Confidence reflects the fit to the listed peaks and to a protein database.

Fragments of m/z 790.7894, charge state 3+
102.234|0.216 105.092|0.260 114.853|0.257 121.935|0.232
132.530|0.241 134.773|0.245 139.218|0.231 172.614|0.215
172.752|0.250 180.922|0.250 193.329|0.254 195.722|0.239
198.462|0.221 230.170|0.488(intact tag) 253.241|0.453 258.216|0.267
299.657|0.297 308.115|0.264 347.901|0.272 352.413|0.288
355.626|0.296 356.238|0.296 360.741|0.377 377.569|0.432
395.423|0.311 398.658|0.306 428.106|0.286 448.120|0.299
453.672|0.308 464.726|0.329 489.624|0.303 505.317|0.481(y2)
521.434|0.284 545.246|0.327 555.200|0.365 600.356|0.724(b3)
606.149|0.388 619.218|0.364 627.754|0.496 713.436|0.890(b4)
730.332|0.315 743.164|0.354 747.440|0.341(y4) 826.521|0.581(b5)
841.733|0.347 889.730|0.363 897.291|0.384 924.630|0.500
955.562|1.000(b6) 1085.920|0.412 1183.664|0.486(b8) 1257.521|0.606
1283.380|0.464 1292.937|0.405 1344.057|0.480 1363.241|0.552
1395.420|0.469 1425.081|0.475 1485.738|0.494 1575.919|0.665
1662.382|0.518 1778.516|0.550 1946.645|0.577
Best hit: (tmt)-QLELLEVEGVANVIEEK(tmt)
Posterior probability: 90%
Formula: C100[13C]8H182N22[15N]2O34
Theoretical neutral mass: 2369.3459 Da
Mass error: +0.2 ppm
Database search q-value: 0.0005
Source protein: Uncharacterized protein (MGAL_10B087404, A0A8B6FSV1)
Position in protein: 264-280
Neutral mass: 2369.346 Da

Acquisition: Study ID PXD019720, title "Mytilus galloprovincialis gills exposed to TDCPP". Sample origin: Mytilus galloprovincialis. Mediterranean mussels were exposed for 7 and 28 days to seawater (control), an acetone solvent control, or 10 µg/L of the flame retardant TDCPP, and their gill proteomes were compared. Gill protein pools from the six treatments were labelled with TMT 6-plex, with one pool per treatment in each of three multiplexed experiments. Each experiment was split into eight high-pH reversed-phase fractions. Sample details: run type: fraction series; material: gills; mixed conditions: control, solvent control (acetone) and TDCPP 10 µg/L at 7 and 28 days; extract: high pH reversed-phase peptide fraction; fraction: fraction 4. The peptides come from proteins digested with trypsin. Instrument = LTQ Orbitrap Elite.